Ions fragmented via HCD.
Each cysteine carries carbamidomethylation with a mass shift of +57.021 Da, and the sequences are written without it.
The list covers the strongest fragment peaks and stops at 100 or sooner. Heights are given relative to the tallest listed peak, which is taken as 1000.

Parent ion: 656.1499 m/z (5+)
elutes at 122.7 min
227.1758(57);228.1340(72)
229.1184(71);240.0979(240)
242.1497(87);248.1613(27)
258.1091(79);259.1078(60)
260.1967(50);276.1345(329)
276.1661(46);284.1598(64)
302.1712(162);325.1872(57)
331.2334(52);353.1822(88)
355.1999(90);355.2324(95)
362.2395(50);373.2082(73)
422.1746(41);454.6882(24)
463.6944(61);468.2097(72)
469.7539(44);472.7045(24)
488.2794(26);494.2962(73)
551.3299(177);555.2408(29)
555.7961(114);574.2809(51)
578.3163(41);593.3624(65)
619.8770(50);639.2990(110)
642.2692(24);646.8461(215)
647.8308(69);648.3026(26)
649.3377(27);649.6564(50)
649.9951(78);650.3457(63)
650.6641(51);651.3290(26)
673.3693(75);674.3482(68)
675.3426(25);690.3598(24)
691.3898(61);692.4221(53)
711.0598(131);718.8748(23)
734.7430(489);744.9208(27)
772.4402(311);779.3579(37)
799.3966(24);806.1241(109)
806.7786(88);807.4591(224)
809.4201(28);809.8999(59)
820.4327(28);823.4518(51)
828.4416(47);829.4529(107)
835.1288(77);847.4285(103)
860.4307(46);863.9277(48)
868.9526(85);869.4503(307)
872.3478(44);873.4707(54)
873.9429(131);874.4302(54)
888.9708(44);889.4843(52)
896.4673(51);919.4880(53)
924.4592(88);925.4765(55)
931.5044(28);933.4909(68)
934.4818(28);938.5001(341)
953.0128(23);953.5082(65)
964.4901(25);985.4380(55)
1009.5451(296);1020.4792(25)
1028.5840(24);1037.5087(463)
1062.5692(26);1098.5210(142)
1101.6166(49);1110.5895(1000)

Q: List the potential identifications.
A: EQLDSSNSTIAILQTEKDKLELEITDSKK
How sure: high
Competing matches: none in contention

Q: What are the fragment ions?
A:
m/z 240.0979: b2-H2O
m/z 258.1091: b2
m/z 284.1598: int. STI-H2O
m/z 302.1712: int. STI
m/z 353.1822: b3-H2O
m/z 355.2324: int. ILQ
m/z 362.2395: y3
m/z 373.2082: int. STIA
m/z 468.2097: b4-H2O
m/z 555.2408: b5-H2O
m/z 578.3163: y5
m/z 642.2692: b6-H2O
m/z 673.3693: y17+++
m/z 691.3898: y6
m/z 711.0598: y18+++
m/z 734.7430: y19+++
m/z 772.4402: y20+++
m/z 806.1241: y21+++
m/z 820.4327: y7
m/z 829.4529: y14-H2O++
m/z 835.1288: y22+++
m/z 888.9708: y15++
m/z 953.0128: y16++
m/z 1009.5451: y17++
m/z 1062.5692: y9
m/z 1101.6166: y19++

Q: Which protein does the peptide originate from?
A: General vesicular transport factor p115 (USO1, O60763), residues 876 to 904.